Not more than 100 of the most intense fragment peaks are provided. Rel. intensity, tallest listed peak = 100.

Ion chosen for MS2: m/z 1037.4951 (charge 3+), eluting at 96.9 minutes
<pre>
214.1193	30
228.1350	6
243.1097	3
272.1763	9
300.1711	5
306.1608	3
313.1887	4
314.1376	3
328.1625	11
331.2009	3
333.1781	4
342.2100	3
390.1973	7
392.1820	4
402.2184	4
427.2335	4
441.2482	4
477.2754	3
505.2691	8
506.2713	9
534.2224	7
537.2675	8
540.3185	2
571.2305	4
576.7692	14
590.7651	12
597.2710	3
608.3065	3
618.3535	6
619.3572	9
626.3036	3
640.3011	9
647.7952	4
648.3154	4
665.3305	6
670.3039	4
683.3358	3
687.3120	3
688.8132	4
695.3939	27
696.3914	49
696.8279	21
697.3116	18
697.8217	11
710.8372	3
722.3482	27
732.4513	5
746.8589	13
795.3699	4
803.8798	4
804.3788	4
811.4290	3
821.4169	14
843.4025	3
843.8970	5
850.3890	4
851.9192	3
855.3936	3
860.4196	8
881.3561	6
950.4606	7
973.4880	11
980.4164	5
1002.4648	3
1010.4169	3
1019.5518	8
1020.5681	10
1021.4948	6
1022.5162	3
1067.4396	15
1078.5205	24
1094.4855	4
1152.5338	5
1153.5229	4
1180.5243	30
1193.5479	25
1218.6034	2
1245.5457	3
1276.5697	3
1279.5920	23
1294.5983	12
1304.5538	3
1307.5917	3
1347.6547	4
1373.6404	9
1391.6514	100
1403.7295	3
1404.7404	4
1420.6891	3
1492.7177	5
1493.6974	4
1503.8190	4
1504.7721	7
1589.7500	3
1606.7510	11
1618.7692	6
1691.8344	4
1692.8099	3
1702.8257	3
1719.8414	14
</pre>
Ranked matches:
- WIGPHGSDC[Carbamidomethyl]GIVNVNIPTN[Deamidated]GAEVGGAFGGEK, 0.99
Elemental formula: C135H204N38O45S; Theoretical neutral mass: 3109.4563 Da; Precursor mass error: +2.3 ppm; Matched intensity: 61%; Source protein: aldehyde dehydrogenase (NAD(+)) (A0A8R1WMM3); Measured neutral mass: 3109.463 Da
Labelled peaks: int. VN = 214.1193, int. NI = 228.1350, a2 = 272.1763, b2 = 300.1711, int. VNV = 313.1887, int. PTN[Deamidated] = 314.1376, int. NVN = 328.1625, y3 = 333.1781, y4 = 390.1973, int. VNVN = 427.2335, int. NVNI = 441.2482, b10++ = 534.2224, y5 = 537.2675, b11++ = 590.7651, y13++ = 597.2710, y6 = 608.3065, b12++ = 640.3011, y14++ = 647.7952, y7 = 665.3305, b13-NH3++ = 688.8132, y8 = 722.3482, b14++ = 746.8589, b15-NH3++ = 795.3699, b15++ = 803.8798, b15++ 13C = 804.3788, y9 = 821.4169, b8 = 850.3890, b16++ = 860.4196, y10 = 950.4606, b9 = 1010.4169, y11 = 1021.4948, y21++ = 1022.5162, b10 = 1067.4396, y12 = 1078.5205, a11 = 1152.5338, b11 = 1180.5243, y13 = 1193.5479, y14-H2O = 1276.5697, b12 = 1279.5920, y14 = 1294.5983, y15-H2O = 1373.6404, y15 = 1391.6514, b14 = 1492.7177, b15 = 1606.7510, y17 = 1618.7692, a16 = 1691.8344, b16-NH3 = 1702.8257, b16 = 1719.8414

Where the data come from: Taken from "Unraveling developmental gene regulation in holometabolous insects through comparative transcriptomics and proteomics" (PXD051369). Material from Bombyx mori was analysed. Sample conditions: material: whole animal; time: pupa, day 3 post-pupation; stage: pupa. Proteolysis: trypsin. Instrument used: Orbitrap Exploris 480. Fragmentation used: HCD.